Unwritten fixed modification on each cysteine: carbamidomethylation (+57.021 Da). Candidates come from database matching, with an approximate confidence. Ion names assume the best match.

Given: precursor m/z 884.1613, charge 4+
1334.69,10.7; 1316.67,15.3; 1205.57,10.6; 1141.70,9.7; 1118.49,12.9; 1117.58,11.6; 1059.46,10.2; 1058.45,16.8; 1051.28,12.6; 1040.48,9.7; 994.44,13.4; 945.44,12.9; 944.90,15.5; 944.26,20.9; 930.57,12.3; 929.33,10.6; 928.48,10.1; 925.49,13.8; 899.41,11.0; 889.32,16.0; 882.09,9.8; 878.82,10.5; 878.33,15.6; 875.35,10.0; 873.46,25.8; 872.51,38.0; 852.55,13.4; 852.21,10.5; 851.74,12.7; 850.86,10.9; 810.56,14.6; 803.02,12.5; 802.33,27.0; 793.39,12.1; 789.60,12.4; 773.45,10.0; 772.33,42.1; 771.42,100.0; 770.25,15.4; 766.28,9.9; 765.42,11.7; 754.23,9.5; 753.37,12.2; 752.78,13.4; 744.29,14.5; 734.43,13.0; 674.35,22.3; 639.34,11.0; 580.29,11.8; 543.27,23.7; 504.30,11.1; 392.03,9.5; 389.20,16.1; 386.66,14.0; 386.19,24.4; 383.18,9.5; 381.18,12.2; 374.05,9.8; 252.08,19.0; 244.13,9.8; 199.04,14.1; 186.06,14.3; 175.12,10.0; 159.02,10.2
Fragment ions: {"y1 +R": 175.12, "y3 +LT": 389.20, "y4 +D": 504.30, "y6 +GI": 674.35, "y7 +P": 771.42, "y8 +T": 872.51, "y10 +DA": 1058.45, "y11 +M[Oxidation]": 1205.57, "y12 +E": 1334.69, "b2 +NH": 252.08, "b3 +E": 381.18, "b5 +EE": 639.34, "b6 +M": 770.25, "b12^2+": 752.78, "b13^2+ +V": 802.33, "b16^2+ +VGQ": 944.90, "b17^2+ +V": 994.44, "b18^2+ +N": 1051.28, "y9-H2O": 925.49, "y10-H2O": 1040.48, "y7 13C": 772.33, "y8 13C": 873.46, "y10 13C": 1059.46}
Suggested sequence: NHEEEMKEFSN[Deamidated]QVVGQVNVEM[Oxidation]DATPGIDLTR [low]; NHEEEMKEFSNQ[Deamidated]VVGQVNVEM[Oxidation]DATPGIDLTR [very low]
Observed mass: 3532.616 Da

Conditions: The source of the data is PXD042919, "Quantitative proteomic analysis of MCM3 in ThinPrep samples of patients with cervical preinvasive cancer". Organism: Homo sapiens. Sample conditions: material: cervical cytology cells (ThinPrep liquid-based sample); method: Orbitrap Fusion Lumos, DDA. Digestion was done with trypsin. MS2 resolution: low (0.5 m/z tolerance).